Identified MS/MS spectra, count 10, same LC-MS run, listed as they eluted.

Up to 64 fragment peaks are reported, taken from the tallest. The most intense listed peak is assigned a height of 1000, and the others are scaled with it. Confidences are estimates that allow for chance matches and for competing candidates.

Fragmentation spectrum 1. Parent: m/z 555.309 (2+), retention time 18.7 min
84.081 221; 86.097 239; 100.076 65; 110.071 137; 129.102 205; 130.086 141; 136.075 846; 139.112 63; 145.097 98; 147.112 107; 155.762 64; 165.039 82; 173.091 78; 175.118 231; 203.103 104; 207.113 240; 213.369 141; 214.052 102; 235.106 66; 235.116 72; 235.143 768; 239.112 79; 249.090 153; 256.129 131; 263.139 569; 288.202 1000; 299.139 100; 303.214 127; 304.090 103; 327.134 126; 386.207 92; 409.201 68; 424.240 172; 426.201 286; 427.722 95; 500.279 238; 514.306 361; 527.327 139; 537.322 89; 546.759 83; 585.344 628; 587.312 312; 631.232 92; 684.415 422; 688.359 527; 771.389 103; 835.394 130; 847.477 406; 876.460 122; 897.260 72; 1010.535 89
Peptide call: VYYVAPNRK (99%)
Molecular formula: C52H80N14O13
Calculated mass: 1108.6029 Da
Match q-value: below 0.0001
Ions assigned: 136.075 imm Y | 235.143 a2 | 585.344 y5 | 263.139 b2 | 684.415 y6 | 847.477 y7 | 514.306 y4 | 426.201 b3 | 84.081 imm K-NH3 | 129.102 y1-H2O | 424.240 y7 2+ | 130.086 y1-NH3 | 303.214 y2 | 327.134 YY internal | 147.112 y1 | 299.139 YY-CO internal | 1010.535 y8
Looks chimeric with: ATTM[Oxidation]TSPDIR, 2+, precursor 554.77. Ions: 173.091 b2 | 175.118 y1 | 288.202 y2 | 500.279 y4 | 587.312 y5 | 688.359 y6 | 835.394 y7

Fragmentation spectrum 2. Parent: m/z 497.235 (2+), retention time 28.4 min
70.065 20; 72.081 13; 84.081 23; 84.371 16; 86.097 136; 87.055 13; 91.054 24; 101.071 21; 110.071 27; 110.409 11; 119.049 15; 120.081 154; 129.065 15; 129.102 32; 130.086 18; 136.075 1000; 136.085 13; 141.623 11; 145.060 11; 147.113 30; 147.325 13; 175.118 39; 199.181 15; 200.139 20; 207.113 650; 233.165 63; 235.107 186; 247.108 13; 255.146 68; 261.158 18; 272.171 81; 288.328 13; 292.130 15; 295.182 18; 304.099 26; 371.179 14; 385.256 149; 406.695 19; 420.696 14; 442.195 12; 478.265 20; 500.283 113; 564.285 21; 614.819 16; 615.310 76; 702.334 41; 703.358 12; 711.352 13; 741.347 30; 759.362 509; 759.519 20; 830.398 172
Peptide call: YAGSDDLPR (99%)
Molecular formula: C42H64N12O16
Calculated mass: 992.4563 Da
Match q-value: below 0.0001
Ions assigned: 136.075 imm Y | 207.113 a2 | 759.362 y7 | 235.107 b2 | 830.398 y8 | 385.256 y3 | 86.097 imm L/I | 500.283 y4 | 272.171 y2 | 615.310 y5 | 255.146 y2-NH3 | 702.334 y6 | 175.118 y1 | 741.347 y7-H2O | 101.071 AG-CO internal | 70.065 imm P | 406.695 y8-H2O 2+ | 129.065 AG internal | 292.130 b3 | 371.179 y7-H2O 2+ | 145.060 GS internal

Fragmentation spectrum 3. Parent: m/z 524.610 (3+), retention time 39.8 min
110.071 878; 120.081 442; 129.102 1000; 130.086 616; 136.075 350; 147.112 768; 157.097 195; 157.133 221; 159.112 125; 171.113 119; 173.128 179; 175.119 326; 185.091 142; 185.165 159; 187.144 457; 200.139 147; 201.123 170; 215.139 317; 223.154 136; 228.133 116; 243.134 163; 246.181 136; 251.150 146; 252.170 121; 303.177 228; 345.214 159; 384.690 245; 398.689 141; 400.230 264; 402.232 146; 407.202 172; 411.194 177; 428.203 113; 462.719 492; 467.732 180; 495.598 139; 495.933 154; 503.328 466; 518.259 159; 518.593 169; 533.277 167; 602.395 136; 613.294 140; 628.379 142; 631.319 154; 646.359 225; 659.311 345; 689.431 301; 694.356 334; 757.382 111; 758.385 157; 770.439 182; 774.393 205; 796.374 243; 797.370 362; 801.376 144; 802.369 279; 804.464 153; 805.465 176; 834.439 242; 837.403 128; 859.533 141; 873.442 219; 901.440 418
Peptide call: SPFDHEGISVSIKR (90%)
Molecular formula: C69H110N20O22
Calculated mass: 1570.8104 Da
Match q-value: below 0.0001
Ions assigned: 110.071 imm H | 503.328 y4 | 120.081 imm F | 175.119 y1 | 689.431 y6 | 157.097 a2 | 345.214 y6 2+ | 495.933 y13 3+ isotope | 200.139 y3-NH3 2+ | 185.091 b2 | 859.533 y8 | 495.598 y13 3+ | 602.395 y5 | 252.170 y4 2+

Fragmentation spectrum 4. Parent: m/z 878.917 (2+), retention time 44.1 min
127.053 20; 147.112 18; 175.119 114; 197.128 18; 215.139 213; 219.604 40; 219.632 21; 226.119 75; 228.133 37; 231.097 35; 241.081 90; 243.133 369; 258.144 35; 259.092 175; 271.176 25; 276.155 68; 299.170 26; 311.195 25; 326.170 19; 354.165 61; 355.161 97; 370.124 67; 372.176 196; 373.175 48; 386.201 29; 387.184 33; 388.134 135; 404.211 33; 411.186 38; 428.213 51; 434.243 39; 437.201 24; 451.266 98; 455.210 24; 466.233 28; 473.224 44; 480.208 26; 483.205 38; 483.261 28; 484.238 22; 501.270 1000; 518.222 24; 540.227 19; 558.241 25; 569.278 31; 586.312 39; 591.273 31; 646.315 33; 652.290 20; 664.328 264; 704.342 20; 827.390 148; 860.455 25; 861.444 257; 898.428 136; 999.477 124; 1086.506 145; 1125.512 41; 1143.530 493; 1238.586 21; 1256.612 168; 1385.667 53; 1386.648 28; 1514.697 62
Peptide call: IEEELGSTAYYPQEK (99%)
Molecular formula: C78H117N17O29
Calculated mass: 1755.8203 Da
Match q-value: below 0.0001
From protein: Enolase (eno, A0A1H4NCQ0)
Position in protein: 411-425
Ions assigned: 501.270 y4 | 1143.530 y10 | 243.133 b2 | 664.328 y5 | 215.139 a2 | 372.176 b3 | 259.092 EE internal | 1256.612 y11 | 827.390 y6 | 1086.506 y9 | 898.428 y7 | 388.134 EEE internal | 999.477 y8 | 355.161 PQE internal | 241.081 EE-H2O internal | 226.119 PQ internal | 276.155 y2 | 370.124 EEE-H2O internal | 1514.697 y13 | 354.165 b3-H2O | 1385.667 y12 | 1125.512 y10-H2O | 483.205 b4-H2O | 258.144 y2-H2O | 231.097 EE-CO internal | 404.211 y3 | 387.184 y3-NH3 | 646.315 y5-H2O | 386.201 y3-H2O | 518.222 YPQE internal | 484.238 y4-NH3 | 147.112 y1

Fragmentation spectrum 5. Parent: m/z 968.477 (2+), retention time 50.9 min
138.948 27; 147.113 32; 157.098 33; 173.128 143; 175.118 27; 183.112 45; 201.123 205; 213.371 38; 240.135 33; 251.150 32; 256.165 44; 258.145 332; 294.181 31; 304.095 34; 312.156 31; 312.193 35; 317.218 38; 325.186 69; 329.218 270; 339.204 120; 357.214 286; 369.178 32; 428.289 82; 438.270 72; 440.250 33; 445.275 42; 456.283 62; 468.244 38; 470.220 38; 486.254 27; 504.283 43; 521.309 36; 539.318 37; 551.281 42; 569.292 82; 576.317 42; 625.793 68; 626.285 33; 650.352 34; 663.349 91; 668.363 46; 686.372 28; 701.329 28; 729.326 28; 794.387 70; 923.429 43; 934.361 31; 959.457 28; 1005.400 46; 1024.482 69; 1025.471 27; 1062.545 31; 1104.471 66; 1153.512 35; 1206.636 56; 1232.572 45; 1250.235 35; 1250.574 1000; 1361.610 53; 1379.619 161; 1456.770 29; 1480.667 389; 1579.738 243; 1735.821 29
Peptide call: SIGVVTEPETEMSMQAVK (99%)
Molecular formula: C81H138N20O30S2
Calculated mass: 1934.9329 Da
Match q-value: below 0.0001
Ions assigned: 1250.574 y11 | 1480.667 y13 | 258.145 b3 | 357.214 b4 | 329.218 a4 | 1579.738 y14 | 201.123 b2 | 1379.619 y12 | 173.128 a2 | 339.204 b4-H2O | 663.349 y6 | 428.289 a5 | 438.270 b5-H2O | 794.387 y7 | 1024.482 y9 | 625.793 y11 2+ | 456.283 b5 | 1361.610 y12-H2O | 668.363 b7-H2O | 183.112 b2-H2O | 1232.572 y11-H2O | 256.165 GVV internal | 923.429 y8 | 576.317 y5 | 445.275 y4 | 317.218 y3 | 539.318 b6-H2O | 1153.512 y10 | 157.098 GV internal | 240.135 b3-H2O | 147.113 y1 | 1735.821 y16 | 686.372 b7

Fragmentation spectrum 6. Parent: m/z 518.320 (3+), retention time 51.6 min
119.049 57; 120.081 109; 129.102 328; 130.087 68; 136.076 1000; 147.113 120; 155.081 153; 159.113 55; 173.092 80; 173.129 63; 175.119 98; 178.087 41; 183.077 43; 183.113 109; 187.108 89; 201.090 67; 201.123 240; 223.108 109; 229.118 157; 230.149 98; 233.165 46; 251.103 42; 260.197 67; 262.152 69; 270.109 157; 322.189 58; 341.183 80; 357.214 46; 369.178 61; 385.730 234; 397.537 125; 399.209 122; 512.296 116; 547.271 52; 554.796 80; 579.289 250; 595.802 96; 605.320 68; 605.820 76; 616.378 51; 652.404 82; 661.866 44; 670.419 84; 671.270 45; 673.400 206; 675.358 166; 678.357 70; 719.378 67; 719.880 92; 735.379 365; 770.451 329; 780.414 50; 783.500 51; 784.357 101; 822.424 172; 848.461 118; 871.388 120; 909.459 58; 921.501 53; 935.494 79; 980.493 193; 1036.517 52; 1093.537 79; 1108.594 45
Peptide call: KIVEVTIPGVTQLR (90%)
Molecular formula: C70H125N19O20
Calculated mass: 1551.9348 Da
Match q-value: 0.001
From protein: Fumarate hydratase class II (fumC, A0ABY0UHR4)
Position in protein: 156-169
Ions assigned: 770.451 y7 | 385.730 y7 2+ | 673.400 y6 | 175.119 y1 | 670.419 b6 | 652.404 b6-H2O | 616.378 y5 | 783.500 b7

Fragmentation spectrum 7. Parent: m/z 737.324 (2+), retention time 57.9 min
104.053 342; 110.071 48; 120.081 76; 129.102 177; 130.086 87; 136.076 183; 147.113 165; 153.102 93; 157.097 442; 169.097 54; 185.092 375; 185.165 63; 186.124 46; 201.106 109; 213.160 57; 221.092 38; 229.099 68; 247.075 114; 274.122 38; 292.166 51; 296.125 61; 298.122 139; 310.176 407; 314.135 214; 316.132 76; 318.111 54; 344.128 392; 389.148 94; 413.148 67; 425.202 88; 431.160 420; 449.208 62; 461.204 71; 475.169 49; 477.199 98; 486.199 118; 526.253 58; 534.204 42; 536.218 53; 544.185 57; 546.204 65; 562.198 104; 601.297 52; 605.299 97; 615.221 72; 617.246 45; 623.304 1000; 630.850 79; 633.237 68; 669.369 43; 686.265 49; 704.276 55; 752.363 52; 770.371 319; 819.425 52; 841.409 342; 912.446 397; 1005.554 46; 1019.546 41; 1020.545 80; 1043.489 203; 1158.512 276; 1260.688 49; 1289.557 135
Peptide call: SPMDMAAFPTDYK (99%)
Molecular formula: C65H96N14O21S2
Calculated mass: 1472.6316 Da
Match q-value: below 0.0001
Ions assigned: 623.304 y5 | 157.097 a2 | 431.160 b4 | 310.176 y2 | 912.446 y8 | 344.128 PMD internal | 185.092 b2 | 104.053 imm M | 841.409 y7 | 770.371 y6 | 1158.512 y10 | 314.135 PTD internal | 1043.489 y9 | 136.076 imm Y | 129.102 y1-H2O | 147.113 y1 | 298.122 b3-H2O | 1289.557 y11 | 247.075 MD internal | 201.106 PM-CO internal | 562.198 b5 | 477.199 PTDY internal | 605.299 y5-H2O | 389.148 DMAA internal | 425.202 y3 | 130.086 y1-NH3 | 120.081 imm F | 316.132 b3 | 615.221 b6-H2O | 461.204 FPTD internal | 633.237 b6 | 229.099 PM internal | 413.148 b4-H2O | 546.204 PMDMA internal | 296.125 PTD-H2O internal | 526.253 y4 | 544.185 b5-H2O | 704.276 b7 | 318.111 DMA internal | 752.363 y6-H2O | 292.166 y2-H2O | 475.169 PMDM internal | 686.265 b7-H2O | 617.246 PMDMAA internal | 534.204 a5 | 274.122 MAA internal

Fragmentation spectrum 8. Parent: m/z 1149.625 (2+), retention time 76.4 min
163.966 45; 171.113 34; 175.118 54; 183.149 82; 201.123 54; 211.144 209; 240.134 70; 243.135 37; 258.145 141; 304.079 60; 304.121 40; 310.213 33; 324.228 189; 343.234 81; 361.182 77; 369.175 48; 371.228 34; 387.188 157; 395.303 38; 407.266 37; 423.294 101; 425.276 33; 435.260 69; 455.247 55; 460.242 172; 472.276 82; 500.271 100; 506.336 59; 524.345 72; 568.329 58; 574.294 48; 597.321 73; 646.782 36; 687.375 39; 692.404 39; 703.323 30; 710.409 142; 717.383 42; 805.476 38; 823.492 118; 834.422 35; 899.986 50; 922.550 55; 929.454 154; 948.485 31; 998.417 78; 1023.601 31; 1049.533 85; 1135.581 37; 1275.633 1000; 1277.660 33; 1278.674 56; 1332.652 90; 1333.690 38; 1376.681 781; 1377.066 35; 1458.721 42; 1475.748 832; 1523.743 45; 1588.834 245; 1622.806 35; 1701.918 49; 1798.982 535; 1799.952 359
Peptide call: LSGLEPLIVTPETNFINVGER (99%)
Molecular formula: C103H168N26O33
Calculated mass: 2297.2267 Da
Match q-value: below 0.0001
Ions assigned: 1275.633 y11 | 1475.748 y13 | 1376.681 y12 | 1798.982 y16 | 1588.834 y14 | 211.144 PL internal | 324.228 PLI internal | 387.188 SGLE internal | 710.409 b7 | 258.145 b3 | 823.492 b8 | 423.294 PLIV internal | 500.271 b5 | 1049.533 y9 | 183.149 PL-CO internal | 472.276 a5 | 343.234 a4 | 361.182 y3 | 597.321 b6 | 524.345 PLIVT internal | 240.134 b3-H2O | 922.550 b9 | 201.123 b2 | 175.118 y1 | 899.986 y16 2+ | 1701.918 y15 | 574.294 y5 | 1458.721 y13-NH3 | 687.375 y6 | 692.404 b7-H2O | 805.476 b8-H2O | 243.135 LE internal | 371.228 b4 | 171.113 GL internal | 1023.601 b10 | 948.485 y8

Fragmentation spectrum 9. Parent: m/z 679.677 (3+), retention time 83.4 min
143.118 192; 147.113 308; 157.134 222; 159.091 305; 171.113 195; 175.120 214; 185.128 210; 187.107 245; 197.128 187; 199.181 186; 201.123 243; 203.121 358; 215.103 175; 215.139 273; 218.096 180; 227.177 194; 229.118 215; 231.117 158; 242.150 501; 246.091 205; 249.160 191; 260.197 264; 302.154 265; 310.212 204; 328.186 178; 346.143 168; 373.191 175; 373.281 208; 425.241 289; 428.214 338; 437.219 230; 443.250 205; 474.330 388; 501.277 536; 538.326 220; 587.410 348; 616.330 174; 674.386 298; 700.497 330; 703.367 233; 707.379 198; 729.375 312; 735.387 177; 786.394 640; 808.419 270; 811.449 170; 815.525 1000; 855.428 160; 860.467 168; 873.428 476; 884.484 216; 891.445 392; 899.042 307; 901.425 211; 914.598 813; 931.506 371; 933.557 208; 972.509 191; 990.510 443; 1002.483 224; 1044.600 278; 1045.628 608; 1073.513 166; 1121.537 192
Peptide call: GMLAIFTYGFQTALDNFK (90%)
Molecular formula: C96H141N21O26S
Calculated mass: 2036.0077 Da
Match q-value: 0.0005
Ions assigned: 990.510 y17 2+ | 147.113 y1 | 808.419 y7 | 302.154 b3 | 707.379 y6 | 373.191 b4

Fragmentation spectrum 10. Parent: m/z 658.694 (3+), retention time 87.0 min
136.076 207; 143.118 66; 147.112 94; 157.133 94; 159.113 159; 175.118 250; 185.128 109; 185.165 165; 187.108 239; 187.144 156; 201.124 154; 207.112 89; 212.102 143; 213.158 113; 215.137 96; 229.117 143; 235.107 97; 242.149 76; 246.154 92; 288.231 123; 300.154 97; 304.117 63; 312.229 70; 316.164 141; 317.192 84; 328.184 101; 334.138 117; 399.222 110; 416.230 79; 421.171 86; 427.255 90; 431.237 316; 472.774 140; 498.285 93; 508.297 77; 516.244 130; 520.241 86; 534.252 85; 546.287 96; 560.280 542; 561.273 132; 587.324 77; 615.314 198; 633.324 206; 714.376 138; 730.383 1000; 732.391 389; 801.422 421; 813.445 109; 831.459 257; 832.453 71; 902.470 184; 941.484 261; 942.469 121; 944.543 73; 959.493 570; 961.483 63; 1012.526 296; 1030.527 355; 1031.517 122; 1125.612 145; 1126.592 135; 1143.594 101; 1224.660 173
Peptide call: VSFADLVVLAGTAAVENAAR (99%)
Molecular formula: C87H144N24O28
Calculated mass: 1973.0582 Da
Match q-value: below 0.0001
Ions assigned: 730.383 y7 | 959.493 y10 | 560.280 y5 | 801.422 y8 | 732.391 b7 | 1030.527 y11 | 431.237 y4 | 1012.526 y11-H2O | 941.484 y10-H2O | 831.459 b8 | 175.118 y1 | 187.108 b2 | 633.324 b6 | 615.314 b6-H2O | 902.470 y9 | 1224.660 y13-H2O | 185.165 LV-CO internal | 159.113 a2 | 201.124 DL-CO internal | 1125.612 y12-H2O | 229.117 DL internal | 316.164 b3-H2O | 714.376 b7-H2O | 1126.592 y12-NH3 | 942.469 y10-NH3 | 334.138 FAD internal | 213.158 LV internal | 399.222 ADLV internal | 813.445 b8-H2O | 185.128 LA internal | 328.184 DLV internal | 300.154 ADL internal | 235.107 SF internal | 157.133 LA-CO internal | 246.154 y2 | 427.255 DLVV internal | 207.112 SF-CO internal | 421.171 SFAD internal | 520.241 b5 | 317.192 y3 | 242.149 LAG internal | 944.543 b9 | 312.229 LVV internal

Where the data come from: The sample comes from Maribacter sp. MAR_2009_72. Experimental condition: strain: MAR_2009_72 (DSM 29384); material: cells; medium: HaHa_100V with 0.3 g/L casamino acids; treatment: galactose; dose: 2 g/L; time: harvest at OD600 0.25. Digestion protease: trypsin. The fragmentation method was HCD, and the measurements were made on Q Exactive HF.